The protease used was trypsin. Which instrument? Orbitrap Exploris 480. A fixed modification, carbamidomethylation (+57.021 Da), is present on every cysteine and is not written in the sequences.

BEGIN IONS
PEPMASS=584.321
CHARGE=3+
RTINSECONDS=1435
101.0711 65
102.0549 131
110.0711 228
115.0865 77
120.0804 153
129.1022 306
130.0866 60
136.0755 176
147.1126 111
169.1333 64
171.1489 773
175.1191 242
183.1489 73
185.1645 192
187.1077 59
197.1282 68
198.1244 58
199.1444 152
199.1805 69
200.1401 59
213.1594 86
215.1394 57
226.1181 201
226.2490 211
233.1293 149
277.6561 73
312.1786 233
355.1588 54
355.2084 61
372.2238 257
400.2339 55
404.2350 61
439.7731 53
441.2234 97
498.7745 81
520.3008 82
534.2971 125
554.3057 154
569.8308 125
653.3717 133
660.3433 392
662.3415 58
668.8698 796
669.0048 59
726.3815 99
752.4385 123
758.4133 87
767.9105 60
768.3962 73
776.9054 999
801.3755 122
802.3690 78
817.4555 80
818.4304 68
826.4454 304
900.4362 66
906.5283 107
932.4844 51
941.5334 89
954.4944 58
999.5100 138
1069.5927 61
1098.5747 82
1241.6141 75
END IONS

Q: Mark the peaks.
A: {"y1 +R": 175.1191, "y2 +H": 312.1786, "y3 +E": 441.2234, "y4 +L": 554.3057, "y4^2": 277.6561, "y5 +V": 653.3717, "y6 +V": 752.4385, "y11^2": 668.8698, "y12^2 +D": 726.3815, "y13^2 +T": 776.9054, "y14^2 +V": 826.4454, "b2 +VV": 199.1444, "b9": 999.5100, "b10 +V": 1098.5747, "y13-H2O^2": 767.9105, "y13-NH3^2": 768.3962, "a2": 171.1489, "int. VL-CO": 185.1645, "int. VL": 213.1594, "Imm-E": 102.0549, "Imm-H": 110.0711}

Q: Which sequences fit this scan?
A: VVTDLRAEDVVLEHR
Reliability: 0.99

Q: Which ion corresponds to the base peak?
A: Ion y13^2 is the peak at m/z 776.9054: the last 13 residues (TDLRAEDVVLEHR), charge 2+.

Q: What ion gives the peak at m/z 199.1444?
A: What appears at m/z 199.1444 is b2, namely the first 2 residues (VV), charge 1+.

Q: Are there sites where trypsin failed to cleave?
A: 1 missed, following R6.

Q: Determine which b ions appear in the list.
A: b2, b9 and b10.